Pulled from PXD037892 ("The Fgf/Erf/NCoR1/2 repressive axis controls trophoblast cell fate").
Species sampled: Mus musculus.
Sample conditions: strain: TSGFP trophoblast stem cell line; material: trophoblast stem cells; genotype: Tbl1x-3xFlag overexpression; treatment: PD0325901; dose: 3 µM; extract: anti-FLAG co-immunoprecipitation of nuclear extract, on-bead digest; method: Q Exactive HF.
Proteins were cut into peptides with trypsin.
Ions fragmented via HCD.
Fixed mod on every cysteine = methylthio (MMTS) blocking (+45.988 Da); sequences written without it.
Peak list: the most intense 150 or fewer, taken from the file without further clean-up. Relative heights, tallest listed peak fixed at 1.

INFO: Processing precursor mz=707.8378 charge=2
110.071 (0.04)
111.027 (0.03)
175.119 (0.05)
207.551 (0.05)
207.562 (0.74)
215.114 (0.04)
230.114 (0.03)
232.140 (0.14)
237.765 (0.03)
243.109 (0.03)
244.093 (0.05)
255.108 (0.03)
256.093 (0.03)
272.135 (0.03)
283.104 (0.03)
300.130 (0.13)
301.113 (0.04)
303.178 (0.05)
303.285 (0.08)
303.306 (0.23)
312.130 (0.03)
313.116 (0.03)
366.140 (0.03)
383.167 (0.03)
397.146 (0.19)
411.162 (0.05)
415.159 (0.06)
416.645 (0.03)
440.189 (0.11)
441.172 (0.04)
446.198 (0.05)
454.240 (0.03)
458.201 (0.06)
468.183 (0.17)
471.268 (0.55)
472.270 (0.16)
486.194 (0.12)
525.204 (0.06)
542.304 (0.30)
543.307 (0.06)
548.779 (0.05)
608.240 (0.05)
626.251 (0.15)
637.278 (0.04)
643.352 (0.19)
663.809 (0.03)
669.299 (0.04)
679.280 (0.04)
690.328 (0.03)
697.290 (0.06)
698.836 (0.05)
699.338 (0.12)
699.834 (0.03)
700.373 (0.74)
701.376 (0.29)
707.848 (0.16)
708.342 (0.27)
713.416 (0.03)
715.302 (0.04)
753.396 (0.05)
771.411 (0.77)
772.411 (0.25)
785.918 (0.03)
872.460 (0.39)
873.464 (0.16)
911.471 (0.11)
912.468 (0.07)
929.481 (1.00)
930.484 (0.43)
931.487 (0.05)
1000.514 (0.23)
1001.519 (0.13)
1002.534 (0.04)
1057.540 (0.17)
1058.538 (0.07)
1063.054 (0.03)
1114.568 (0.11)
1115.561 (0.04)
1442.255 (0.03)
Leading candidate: ADGGGGAGTAGTAPAAGR - 0.99
Calculated mass: 1413.6597 Da
Mass error: +1.0 ppm
Bonds covered: 14 of 17
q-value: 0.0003
Organism: Mus musculus
Fragment matches:
ion	m/z
y1	175.119
y2-NH3	215.114
int(AGT)	230.114
y2	232.140
int(GGGA)	243.109
b3	244.093
b4-H2O	283.104
b4	301.113
y3	303.178
b6-H2O	397.146
b6	415.159
y5-NH3	454.240
a7	458.201
b7-H2O	468.183
y5	471.268
y5 isotope	472.270
b7	486.194
b8-H2O	525.204
y6	542.304
y6 isotope	543.307
y14-H2O 2+	548.779
b9-H2O	626.251
y7	643.352
y17-NH3 2+	663.809
b10-H2O	697.290
precursor-H2O 2+	698.836
y8	700.373
y8 isotope	701.376
b10	715.302
y9-H2O	753.396
y9	771.411
y9 isotope	772.411
y10	872.460
y10 isotope	873.464
y11-H2O	911.471
y11-H2O isotope	912.468
y11	929.481
y11 isotope	930.484
y11 2nd isotope	931.487
y12	1000.514
y12 isotope	1001.519
y13	1057.540
y13 isotope	1058.538
y14	1114.568